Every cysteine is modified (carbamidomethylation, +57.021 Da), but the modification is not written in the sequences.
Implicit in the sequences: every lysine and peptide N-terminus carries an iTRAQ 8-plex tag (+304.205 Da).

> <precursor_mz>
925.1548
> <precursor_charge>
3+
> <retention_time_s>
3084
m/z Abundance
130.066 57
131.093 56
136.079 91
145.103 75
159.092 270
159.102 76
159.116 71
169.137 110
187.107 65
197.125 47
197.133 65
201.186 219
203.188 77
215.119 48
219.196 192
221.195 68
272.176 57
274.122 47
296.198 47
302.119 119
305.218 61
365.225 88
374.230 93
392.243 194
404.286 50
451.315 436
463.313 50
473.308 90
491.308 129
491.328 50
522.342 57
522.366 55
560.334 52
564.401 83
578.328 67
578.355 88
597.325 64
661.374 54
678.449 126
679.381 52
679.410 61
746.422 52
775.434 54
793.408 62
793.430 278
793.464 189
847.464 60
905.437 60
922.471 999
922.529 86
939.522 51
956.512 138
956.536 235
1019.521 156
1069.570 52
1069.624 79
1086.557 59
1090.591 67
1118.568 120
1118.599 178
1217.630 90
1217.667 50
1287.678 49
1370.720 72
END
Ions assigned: 451.315 [y1], 564.401 [y2], 678.449 [y3], 793.464 [y4], 956.536 [y5], 1069.624 [y6], 1370.720 [y8], 392.243 [b1], 491.308 [b2], 578.355 [b3], 679.381 [b4], 793.430 [b5], 922.471 [b6], 1019.521 [b7], 1118.599 [b8], 1217.667 [b9], 939.522 [y5-NH3], 473.308 [b2-H2O], 560.334 [b3-H2O], 661.374 [b4-H2O], 775.434 [b5-H2O], 905.437 [b6-NH3], 1287.678 [b10-NH3], 463.313 [a2], 187.107 [internal VS], 296.198 [internal PVV], 597.325 [internal PVVSVD], 159.092 [Imm-W]
Candidate sequences:
* SVSTNEPVVSVDWLYDNLK (confidence 99%)
Modifications: only the fixed ones
Molecular formula: C111[13C]14H197N29[15N]2O39
Calculated monoisotopic mass: 2772.4795 Da
Precursor error: -13.3 ppm
Share of listed intensity explained: 60%
Backbone bonds with an ion: 16 of 18
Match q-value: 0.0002
Measured neutral mass: 2772.443 Da

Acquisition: Taxonomy: Arachis hypogaea. Conditions of this sample: run type: fraction series; material: shell; extract: high-pH reversed-phase peptide fraction; itraq channels: mixed treatment conditions. Proteolysis: trypsin. Mass spectrometer used: TripleTOF 5600.